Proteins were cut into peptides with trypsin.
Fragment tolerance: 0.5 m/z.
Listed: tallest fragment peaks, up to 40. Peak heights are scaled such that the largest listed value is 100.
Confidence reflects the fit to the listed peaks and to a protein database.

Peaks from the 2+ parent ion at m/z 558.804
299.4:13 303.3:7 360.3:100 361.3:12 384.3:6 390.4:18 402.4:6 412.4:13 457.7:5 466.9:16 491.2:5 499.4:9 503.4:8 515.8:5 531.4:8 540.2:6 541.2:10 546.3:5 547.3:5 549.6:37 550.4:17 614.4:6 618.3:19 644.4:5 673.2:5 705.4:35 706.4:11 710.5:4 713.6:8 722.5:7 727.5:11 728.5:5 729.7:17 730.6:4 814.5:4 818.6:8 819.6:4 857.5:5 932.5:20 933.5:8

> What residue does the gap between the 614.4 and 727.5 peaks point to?
Difference 113.1, in line with leucine or isoleucine (L/I) (residue mass 113.1).

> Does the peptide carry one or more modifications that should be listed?
No, there is none to report.

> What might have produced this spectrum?
AINLSDISAGR (confident)

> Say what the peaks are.
303.3 = y3 +AGR | 390.4 = y4 +S | 503.4 = y5 +I | 618.3 = y6 +D | 705.4 = y7 +S | 818.6 = y8 +L | 932.5 = y9 +N | 466.9 = y9++ | 299.4 = b3 +AIN | 412.4 = b4 +L | 499.4 = b5 +S | 614.4 = b6 +D | 727.5 = b7 +I | 814.5 = b8 +S | 710.5 = b7-NH3 | 384.3 = a4 | 549.6 = parent-H2O++ | 706.4 = y7 iso1 | 728.5 = b7 iso1 | 819.6 = y8 iso1 | 933.5 = y9 iso1

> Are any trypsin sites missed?
No site was missed.

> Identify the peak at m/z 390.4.
The ion y4 accounts for m/z 390.4: the last 4 residues (SAGR), charge 1+.